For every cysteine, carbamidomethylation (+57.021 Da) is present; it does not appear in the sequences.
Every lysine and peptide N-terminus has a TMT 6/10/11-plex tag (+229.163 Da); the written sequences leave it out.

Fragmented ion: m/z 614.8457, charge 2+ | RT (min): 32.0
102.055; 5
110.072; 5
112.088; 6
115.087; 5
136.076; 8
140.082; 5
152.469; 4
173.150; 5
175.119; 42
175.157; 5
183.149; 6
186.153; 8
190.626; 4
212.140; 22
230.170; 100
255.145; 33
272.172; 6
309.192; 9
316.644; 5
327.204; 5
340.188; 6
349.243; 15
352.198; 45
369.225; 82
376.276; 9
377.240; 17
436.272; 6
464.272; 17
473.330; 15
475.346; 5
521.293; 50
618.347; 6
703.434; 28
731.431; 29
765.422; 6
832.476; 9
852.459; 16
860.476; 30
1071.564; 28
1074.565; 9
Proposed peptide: FSGPLEPPR
ID confidence: high, 99%
Modified residues: only the fixed ones; Molecular formula: C54[13C]4H90N13[15N]O15; Theoretical neutral mass: 1227.6815 Da; Error: -3.8 ppm; Backbone bonds with an ion: 8 of 8; Measured neutral mass: 1227.677 Da; Specificity: one end was not made by the enzyme
Annotated peaks: 230.170 is cleaved tag | 369.225 is y3 | 521.293 is b3 | 352.198 is y3-17 | 175.119 is y1 | 255.145 is y2-17 | 860.476 is b6 | 731.431 is b5 | 703.434 is a5 | 377.240 is b1 | 464.272 is b2 | 852.459 is y8 | 349.243 is a1 | 832.476 is a6 | 272.172 is y2 | 340.188 is PLE internal | 618.347 is b4 | 436.272 is a2 | 765.422 is y7 | 112.088 is imm(R-17) | 102.055 is imm(E)

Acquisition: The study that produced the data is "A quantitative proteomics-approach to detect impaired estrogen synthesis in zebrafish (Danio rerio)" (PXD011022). Species of origin: Danio rerio. Recorded for this sample: material: liver; time: 21 days exposure. Digest: trypsin. Instrument for these spectra: Q Exactive.